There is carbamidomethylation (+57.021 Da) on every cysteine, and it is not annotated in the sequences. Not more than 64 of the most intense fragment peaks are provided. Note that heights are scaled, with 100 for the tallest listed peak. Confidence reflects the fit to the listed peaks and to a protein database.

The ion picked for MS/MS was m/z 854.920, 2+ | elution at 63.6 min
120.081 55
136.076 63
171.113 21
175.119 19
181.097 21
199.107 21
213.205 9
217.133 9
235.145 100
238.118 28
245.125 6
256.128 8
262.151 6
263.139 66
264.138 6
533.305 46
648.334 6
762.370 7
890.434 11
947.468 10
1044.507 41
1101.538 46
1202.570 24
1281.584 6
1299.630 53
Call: VYFPTGPGGANDTGLSR (confidence 0.99)
Calculated monoisotopic mass: 1707.8216 Da
Protein: Aldo/keto reductase (RSA3_14890, A0A147F4A0)
Protein positions: 82-98
Peak annotations: a2 (235.145), b2 (263.139), Y immonium (136.076), F immonium (120.081), y14 (1299.630), y12 (1101.538), y5 (533.305), y11 (1044.507), int(PTG-H2O) (238.118), y13 (1202.570), int(PT-H2O) (181.097), int(GL) (171.113), int(PT) (199.107), y1 (175.119), y9 (890.434), b10 (947.468), int(PTG) (256.128), y2 (262.151), b2-H2O (245.125), y6 (648.334)

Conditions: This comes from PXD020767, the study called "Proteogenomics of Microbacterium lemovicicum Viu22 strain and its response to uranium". Species: Microbacterium sp. LEw-1055. Experimental condition: strain: Viu22. The proteins underwent trypsin digestion. MS used: Q Exactive HF.